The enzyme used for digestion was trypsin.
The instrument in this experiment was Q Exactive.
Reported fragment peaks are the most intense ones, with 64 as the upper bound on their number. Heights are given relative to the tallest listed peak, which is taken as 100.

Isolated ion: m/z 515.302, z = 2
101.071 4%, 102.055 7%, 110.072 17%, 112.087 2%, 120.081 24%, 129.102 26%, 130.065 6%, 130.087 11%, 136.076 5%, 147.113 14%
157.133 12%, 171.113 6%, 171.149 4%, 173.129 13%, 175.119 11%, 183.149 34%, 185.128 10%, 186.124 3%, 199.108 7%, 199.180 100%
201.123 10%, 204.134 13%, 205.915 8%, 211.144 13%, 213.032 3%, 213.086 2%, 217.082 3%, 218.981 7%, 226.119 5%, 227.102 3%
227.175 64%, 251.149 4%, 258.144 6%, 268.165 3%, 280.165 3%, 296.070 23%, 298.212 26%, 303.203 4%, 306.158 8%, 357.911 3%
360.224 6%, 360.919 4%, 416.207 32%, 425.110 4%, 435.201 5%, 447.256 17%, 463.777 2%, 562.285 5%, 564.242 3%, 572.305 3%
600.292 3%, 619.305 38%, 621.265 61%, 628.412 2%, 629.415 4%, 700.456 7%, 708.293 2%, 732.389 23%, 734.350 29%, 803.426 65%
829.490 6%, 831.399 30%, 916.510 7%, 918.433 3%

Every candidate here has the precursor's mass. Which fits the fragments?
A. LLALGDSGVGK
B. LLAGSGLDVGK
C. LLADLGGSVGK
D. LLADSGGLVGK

Result: A, LLALGDSGVGK.

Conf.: 0.99
Assigned peaks: 129.102 (y(1)-H2O), 130.087 (y(1)-NH3), 147.113 (y(1)), 157.133 (int LA-CO), 171.113 (int LG), 185.128 (int LA), 186.124 (y(2)-H2O), 199.180 (a(2)), 204.134 (y(2)), 227.175 (b(2)), 298.212 (b(3)), 303.203 (y(3)), 360.224 (y(4)), 447.256 (y(5)), 562.285 (y(6)), 619.305 (y(7)), 732.389 (y(8)), 803.426 (y(9)), 916.510 (y(10))
Likely co-fragmented peptide: LSPLGEEMR/2 at m/z 516.26, with 175.119 (y(1)), 201.123 (b(2)), 306.158 (y(2)), 435.201 (y(3)), 564.242 (y(4)), 621.265 (y(5)), 734.350 (y(6)), 831.399 (y(7)), 918.433 (y(8))